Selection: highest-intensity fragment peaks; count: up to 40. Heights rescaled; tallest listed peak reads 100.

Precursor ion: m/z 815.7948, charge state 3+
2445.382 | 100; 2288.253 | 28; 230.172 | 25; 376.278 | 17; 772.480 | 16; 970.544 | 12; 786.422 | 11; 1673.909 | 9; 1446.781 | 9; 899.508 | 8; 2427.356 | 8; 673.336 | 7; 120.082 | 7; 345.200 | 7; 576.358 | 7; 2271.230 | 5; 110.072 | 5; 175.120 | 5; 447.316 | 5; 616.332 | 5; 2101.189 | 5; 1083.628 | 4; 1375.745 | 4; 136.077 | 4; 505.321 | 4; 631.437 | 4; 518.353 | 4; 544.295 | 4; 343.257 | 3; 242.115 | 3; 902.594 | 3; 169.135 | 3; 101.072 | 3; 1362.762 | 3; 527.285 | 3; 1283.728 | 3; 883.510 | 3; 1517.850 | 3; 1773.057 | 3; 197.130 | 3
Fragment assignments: none made
Proposed peptide: unknown

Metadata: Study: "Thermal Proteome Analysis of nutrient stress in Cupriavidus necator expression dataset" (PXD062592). Taxon: Cupriavidus necator H16. The sample: strain: H16; material: cells. The proteins were cleaved with trypsin. Run on Q Exactive. Processing: isotope clusters collapsed and converted to charge 1; other peaks left as measured.